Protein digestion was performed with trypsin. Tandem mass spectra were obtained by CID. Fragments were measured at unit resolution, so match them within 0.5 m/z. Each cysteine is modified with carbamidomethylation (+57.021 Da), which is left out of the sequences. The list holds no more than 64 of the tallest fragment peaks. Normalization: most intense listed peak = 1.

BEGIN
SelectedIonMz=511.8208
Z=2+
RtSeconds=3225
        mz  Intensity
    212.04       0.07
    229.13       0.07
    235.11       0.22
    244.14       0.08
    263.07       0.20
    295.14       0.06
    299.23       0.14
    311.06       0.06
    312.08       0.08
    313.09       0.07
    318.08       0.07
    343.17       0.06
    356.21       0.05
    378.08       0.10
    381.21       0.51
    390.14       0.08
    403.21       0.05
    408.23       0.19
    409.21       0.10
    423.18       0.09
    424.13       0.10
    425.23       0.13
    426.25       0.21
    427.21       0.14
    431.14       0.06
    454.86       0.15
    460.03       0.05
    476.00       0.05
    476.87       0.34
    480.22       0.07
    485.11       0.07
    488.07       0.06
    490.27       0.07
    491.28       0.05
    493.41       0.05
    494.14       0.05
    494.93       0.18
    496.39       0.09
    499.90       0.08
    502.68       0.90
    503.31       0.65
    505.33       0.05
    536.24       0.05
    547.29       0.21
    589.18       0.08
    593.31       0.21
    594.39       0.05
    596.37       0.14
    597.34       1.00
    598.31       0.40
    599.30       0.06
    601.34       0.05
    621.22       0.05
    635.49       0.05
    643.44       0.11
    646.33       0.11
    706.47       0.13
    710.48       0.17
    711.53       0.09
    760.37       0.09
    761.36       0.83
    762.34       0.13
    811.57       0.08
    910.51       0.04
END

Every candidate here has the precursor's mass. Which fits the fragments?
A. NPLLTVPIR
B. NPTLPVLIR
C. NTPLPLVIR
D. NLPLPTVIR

B, which is NPTLPVLIR. Ion matches (b and y): 3 for A, 10 for B, 8 for C and 2 for D.

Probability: 0.98
Peak annotations:
597.34: y5+
502.68: p-H2O++
598.31: y5+ iso1
426.25: b4+
408.23: b4-H2O+
710.48: y6+
454.86: y8++
299.23: y5++
711.53: y6+ iso1
811.57: y7+
212.04: b2+
295.14: b3-H2O+
505.33: b5-H2O+